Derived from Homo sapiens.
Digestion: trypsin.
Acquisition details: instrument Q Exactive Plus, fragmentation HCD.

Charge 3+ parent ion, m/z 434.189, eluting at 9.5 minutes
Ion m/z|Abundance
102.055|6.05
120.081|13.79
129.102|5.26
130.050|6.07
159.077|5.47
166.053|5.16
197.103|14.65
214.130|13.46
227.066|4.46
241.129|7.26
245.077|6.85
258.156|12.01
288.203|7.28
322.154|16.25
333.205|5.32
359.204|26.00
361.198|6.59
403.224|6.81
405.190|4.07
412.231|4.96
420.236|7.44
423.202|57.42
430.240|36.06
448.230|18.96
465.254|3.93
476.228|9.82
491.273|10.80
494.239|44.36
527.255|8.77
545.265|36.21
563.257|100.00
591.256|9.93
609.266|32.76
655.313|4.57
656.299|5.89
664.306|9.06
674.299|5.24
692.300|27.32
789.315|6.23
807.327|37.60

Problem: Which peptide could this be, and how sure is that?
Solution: GRFSDEDATRM(ox) (high)

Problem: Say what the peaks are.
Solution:
166.053 y1
322.154 y2
423.202 y3
494.239 y4
609.266 y5
214.130 b2
361.198 b3
448.230 b4
563.257 b5
692.300 b6
807.327 b7
258.156 y2-CH4SO
359.204 y3-CH4SO
405.190 y3-H2O
430.240 y4-CH4SO
476.228 y4-H2O
545.265 y5-CH4SO
591.256 y5-H2O
197.103 b2-NH3
789.315 b7-H2O
333.205 a3
420.236 a4
664.306 a6
227.066 int DE-H2O
245.077 int DE
102.055 immonium E
120.081 immonium F

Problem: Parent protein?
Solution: Isoform 1 of Serine/threonine-protein kinase DCLK1 (DCLK1, O15075-2), residues 719 to 729 (not unique: other genes encoding it, 1).

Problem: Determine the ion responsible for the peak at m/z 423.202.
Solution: At m/z 423.202: y3, corresponding to the last 3 residues (TRM), charge 1+.